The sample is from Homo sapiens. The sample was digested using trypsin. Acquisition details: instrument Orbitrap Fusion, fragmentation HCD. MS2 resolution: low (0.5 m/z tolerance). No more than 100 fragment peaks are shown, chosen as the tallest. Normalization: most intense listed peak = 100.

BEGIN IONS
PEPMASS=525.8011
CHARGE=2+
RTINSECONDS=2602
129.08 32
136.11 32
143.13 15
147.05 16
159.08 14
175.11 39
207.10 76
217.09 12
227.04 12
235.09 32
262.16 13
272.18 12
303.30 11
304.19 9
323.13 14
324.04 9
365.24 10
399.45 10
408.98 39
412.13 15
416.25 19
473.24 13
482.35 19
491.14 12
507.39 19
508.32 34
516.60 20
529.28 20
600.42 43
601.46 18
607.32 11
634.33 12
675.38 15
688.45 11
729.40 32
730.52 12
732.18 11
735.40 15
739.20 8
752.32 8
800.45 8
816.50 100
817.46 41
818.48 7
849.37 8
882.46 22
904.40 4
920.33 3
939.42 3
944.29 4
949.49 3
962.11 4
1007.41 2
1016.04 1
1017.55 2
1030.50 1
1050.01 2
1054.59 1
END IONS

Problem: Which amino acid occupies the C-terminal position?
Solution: Lysine, K.

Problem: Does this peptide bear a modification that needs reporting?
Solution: No modifications to list.

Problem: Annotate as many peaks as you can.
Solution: 147.05: y1 +K, 262.16: y2 +D, 688.45: y6, 816.50: y7 +K, 408.98: y7^2, 235.09: b2 +YA, 491.14: b4 +KQ, 904.40: b8, 129.08: y1-18, 217.09: b2-18, 473.24: b4-18, 207.10: a2, 516.60: precursor-18^2, 817.46: y7 M+1

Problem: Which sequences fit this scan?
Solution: YAKQLKGDK [fairly confident]

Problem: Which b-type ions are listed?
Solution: b2, b4 and b8.